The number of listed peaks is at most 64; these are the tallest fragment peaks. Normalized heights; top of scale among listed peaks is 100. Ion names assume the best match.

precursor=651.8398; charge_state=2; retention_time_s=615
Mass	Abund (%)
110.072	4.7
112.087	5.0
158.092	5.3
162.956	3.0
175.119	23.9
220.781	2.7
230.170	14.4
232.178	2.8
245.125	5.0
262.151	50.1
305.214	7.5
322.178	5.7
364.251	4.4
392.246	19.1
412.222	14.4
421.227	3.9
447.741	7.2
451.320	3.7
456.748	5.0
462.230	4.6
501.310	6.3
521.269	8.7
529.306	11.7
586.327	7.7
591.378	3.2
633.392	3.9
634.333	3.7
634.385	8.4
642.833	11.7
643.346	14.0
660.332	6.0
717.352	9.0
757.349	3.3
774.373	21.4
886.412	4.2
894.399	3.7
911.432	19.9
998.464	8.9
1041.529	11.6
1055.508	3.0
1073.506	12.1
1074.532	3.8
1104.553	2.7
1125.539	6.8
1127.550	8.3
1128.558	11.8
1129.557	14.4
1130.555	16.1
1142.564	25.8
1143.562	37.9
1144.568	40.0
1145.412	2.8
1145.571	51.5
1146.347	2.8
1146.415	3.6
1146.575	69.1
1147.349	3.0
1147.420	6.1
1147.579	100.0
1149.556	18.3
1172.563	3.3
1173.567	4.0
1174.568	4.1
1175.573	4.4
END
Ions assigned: y1 +R 175.119, y2 +S 262.151, y4 +AE 462.230, y6 +PT 660.332, y7 +G 717.352, y8 +G 774.373, y9 +H 911.432, b1 +(tmtpro)-S 392.246, b2 +H 529.306, b3 +G 586.327, b4 +G 643.346, b6 2+ +PT 421.227, b7 2+ +A 456.748, b8 +E 1041.529, b8 2+ 521.269, b9 +S 1128.558, y1-NH3 158.092, y2-NH3 245.125, y8-NH3 757.349, y9-NH3 894.399, b6-H2O 2+ 412.222, b7-H2O 2+ 447.741, a1 364.251, a2 501.310, parent-H2O 2+ 642.833, imm. H 110.072, imm. R-NH3 112.087, whole tag 305.214, b9 13C 1129.557, b9 13C2 1130.555
Proposed sequence: (tmtpro)-SHGGPTAESR
Match confidence: almost certain
Formula: C47[13C]7H88N16[15N]2O19 | Share of listed intensity explained: 41% | Bonds covered: 8 of 9 | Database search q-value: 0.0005 | Observed mass: 1301.665 Da

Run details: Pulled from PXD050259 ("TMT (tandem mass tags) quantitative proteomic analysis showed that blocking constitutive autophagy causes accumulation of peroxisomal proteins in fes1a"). This one is from Arabidopsis thaliana. Sample conditions: material: seedlings; medium: MS solid medium. Proteolysis: trypsin. The peptide ions were fragmented by HCD; the mass spectrometer was Q Exactive HF.